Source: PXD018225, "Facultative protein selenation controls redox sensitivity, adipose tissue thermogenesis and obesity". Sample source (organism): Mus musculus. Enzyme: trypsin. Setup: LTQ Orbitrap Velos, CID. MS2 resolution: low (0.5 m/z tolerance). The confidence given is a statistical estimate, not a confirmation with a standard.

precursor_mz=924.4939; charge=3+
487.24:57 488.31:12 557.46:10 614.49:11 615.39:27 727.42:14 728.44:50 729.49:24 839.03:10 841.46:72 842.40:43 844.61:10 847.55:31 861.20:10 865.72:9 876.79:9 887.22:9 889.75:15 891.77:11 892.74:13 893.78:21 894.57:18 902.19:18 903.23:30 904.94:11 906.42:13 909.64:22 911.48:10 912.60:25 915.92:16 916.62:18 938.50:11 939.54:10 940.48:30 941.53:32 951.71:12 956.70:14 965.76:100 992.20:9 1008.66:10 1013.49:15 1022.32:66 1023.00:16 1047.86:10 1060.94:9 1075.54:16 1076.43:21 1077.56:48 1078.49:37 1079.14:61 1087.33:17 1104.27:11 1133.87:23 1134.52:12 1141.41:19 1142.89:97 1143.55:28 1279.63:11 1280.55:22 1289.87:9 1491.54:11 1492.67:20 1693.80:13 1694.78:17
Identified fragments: 487.24 y4+ | 728.44 y6+ | 841.46 y7+ | 940.48 y8+ | 1077.56 y9+ | 727.42 b6+ | 1076.43 b9+ | 1280.55 b11+ | 1694.78 b16+ | 916.62 b17++ | 1079.14 b20++ | 1142.89 b21++ | 911.48 b8-H2O+ | 839.03 b16-H2O++ | 1013.49 b19-H2O++ | 615.39 y5+ or y17+++ | 965.76 y18++ or b18++ | 1023.00 y19++ or b19++ | 488.31 y4+ M+1 | 729.49 y6+ M+1 | 1078.49 y9+ M+1
ID: (tmt)-GGNVGIN(deam)SFGFGGSNVHVILQPNTR
Match confidence: more likely than not, 75%
Runners-up: (tmt)-GGNVGINSFGFGGSNVHVILQPNTR picked at isotope +1 (less likely, 15%)
Protein match: Fatty acid synthase (Fasn, P19096)
Organism: Mus musculus